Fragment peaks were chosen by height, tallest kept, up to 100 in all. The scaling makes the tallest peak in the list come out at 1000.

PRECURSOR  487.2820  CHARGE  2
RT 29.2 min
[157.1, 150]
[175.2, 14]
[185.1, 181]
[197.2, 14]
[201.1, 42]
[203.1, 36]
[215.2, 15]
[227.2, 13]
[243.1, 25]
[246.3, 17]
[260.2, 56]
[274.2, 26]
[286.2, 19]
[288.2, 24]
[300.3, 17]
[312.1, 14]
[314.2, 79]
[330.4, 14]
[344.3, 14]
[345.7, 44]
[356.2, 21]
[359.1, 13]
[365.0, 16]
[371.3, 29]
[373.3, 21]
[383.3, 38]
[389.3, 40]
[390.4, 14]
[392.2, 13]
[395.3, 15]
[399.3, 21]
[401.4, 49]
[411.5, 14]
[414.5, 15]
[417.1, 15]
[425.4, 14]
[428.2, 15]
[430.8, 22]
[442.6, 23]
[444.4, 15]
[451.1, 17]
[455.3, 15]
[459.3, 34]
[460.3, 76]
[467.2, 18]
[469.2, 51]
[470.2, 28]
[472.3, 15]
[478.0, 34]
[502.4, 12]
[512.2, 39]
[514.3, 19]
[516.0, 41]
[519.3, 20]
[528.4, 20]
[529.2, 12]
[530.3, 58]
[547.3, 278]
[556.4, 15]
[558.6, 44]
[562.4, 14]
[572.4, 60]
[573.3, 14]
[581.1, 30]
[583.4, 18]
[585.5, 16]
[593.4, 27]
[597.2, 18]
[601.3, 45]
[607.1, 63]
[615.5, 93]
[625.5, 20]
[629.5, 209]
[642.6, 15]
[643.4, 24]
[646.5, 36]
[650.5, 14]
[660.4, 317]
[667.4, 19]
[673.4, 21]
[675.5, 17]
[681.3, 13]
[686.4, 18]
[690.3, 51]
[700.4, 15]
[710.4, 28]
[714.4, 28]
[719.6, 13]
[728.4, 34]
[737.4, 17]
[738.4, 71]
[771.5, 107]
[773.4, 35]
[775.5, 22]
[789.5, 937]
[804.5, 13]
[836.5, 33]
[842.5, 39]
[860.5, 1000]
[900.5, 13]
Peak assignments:
ion	m/z
y(2)	260.2
y(3)	389.3
y(4)	460.3
y(5)	547.3
y(6)	660.4
y(7)	789.5
y(8)	860.5
y(8)²⁺	430.8
b(2)	185.1
b(3)	314.2
b(7)	714.4
y(3)-H2O	371.3
y(5)-NH3	530.3
y(6)-NH3	643.4
y(7)-H2O	771.5
y(8)-H2O	842.5
a(2)	157.1
a(4)	399.3
y(3) M+1	390.4
First choice: IAELSAELK
Conf.: 0.99
Modifications: none | Theoretical neutral mass: 972.5492 Da | Backbone bonds with an ion: 7 of 8 | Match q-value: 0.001 | Neutral mass: 972.549 Da | Order taken from the database: L8-K9

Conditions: The sample: run type: fraction series; organism: Candidatus Nanohaloarchaeum antarcticus with Halorubrum lacusprofundi (enrichment co-culture); material: cells (whole cell protein extract); extract: SDS-PAGE gel slice, in-gel trypsin digest; fraction: gel slice 175-315 kDa. Proteolytic enzyme: trypsin. Instrument | Orbitrap Fusion Lumos. Expect fragment mass errors of up to 0.5 m/z.